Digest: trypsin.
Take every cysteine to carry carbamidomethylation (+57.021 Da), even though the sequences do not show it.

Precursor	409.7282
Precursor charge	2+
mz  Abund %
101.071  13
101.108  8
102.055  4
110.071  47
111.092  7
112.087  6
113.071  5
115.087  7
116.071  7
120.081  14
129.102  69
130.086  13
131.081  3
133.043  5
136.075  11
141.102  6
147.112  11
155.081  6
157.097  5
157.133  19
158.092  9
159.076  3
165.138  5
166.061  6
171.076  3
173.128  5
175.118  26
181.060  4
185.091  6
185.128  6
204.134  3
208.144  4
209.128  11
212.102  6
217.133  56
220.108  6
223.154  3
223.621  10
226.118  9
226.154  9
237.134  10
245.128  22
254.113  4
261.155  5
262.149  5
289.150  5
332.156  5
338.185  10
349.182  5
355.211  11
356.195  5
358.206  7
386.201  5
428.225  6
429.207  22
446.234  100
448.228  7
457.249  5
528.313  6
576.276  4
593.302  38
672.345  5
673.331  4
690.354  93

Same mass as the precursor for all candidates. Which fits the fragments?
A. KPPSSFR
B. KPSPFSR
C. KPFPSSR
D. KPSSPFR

C, which is KPFPSSR.

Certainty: 0.99
Matched peaks: 175.118: y1; 262.149: y2; 349.182: y3; 446.234: y4; 223.621: y4 2+; 593.302: y5; 690.354: y6; 226.154: b2; 158.092: y1-NH3; 332.156: y3-NH3; 428.225: y4-H2O; 429.207: y4-NH3; 576.276: y5-NH3; 672.345: y6-H2O; 673.331: y6-NH3; 208.144: b2-H2O; 209.128: b2-NH3; 355.211: b3-H2O; 356.195: b3-NH3; 101.108: a1; 157.097: int PS-CO; 185.091: int PS; 217.133: int PF-CO; 245.128: int PF; 112.087: imm(R-NH3); 120.081: imm(F)